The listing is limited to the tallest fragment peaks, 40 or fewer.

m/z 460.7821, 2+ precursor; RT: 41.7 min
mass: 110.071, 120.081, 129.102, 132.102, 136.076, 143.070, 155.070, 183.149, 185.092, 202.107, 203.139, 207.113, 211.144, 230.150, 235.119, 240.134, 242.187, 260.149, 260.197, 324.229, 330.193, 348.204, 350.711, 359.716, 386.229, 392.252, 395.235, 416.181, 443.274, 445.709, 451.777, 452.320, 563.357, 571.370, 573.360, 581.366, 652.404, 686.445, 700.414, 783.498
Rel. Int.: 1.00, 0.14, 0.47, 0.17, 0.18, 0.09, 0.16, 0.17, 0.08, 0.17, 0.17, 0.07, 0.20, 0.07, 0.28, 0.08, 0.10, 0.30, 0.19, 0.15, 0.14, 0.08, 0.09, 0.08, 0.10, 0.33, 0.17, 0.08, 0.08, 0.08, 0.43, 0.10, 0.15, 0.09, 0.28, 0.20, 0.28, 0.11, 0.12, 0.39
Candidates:
1. HPIIKEAL 99%
Share of listed intensity explained: 70% | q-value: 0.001 | Protein: Protein furry homolog-like (FRYL, O94915) | Position in protein: 956-963 | Protein's organism: Homo sapiens | Measured neutral mass: 919.550 Da | Residues the ladder does not order: I4-E6
Assigned peaks: y1 (132.10), y2 (203.14), y5 (573.36), y6 (686.45), y7 (783.50), y7++ (392.25), b2 (235.12), b3 (348.20), b6++ (359.72), b7++ (395.24), b3-H2O (330.19), b4-H2O (443.27), b5-H2O (571.37), b6-H2O (700.41), b6-H2O++ (350.71), b7-H2O++ (386.23), parent-H2O++ (451.78), int. PI-CO (183.15), int. PI (211.14), int. IK (242.19), int. PII (324.23), int. PIIK (452.32), int. PIIKE (581.37), int. PIIKEA (652.40), imm. H (110.07)

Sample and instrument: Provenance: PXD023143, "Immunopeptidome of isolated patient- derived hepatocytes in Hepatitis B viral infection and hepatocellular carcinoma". This sample is of Homo sapiens origin. Data were acquired on peptides that had not been treated with a protease. For these measurements the instrument was Orbitrap Fusion Lumos and fragmentation was done by HCD.